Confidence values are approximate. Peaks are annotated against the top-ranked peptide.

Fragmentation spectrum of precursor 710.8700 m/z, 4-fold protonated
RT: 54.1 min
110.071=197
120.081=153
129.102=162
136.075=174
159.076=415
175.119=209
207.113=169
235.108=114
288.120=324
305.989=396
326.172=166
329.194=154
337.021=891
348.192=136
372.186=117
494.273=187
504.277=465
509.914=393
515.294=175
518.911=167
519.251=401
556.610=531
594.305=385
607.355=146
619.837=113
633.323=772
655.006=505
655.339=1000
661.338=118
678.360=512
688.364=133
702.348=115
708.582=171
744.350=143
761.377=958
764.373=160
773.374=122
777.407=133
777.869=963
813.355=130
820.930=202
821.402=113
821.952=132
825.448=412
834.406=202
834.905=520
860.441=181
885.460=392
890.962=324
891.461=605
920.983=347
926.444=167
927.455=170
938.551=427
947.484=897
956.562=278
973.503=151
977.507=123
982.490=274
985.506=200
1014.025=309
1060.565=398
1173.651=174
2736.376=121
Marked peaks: y1 (175.119), y4 (504.277), y5 (633.323), y6 (761.377), y7 (860.441), y8 (947.484), y9 (1060.565), y10 (1173.651), b12++ (777.869), b12+++ (518.911), b13++ (834.406), b13+++ (556.610), b14++ (890.962), b14+++ (594.305), y6-NH3 (744.350), y6-H2O++ (372.186), y15-H2O++ (885.460), b16-NH3++ (982.490), imm(H) (110.071), imm(F) (120.081), imm(Y) (136.075), b14++ M+1 (891.461)
Rank 1: LTFKYERDSNYHLLLSVQESLER [0.90]
Modified residues: none
Formula: C127H198N34O40
Calculated mass: 2839.4505 Da
Precursor mass error: +0.2 ppm
Explained intensity: 44%
Bond coverage: 9 of 22
Residues the ladder does not order: L1-H12, S20-E22

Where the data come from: Source species: Homo sapiens. The digest was prepared with trypsin. Fragmented by HCD.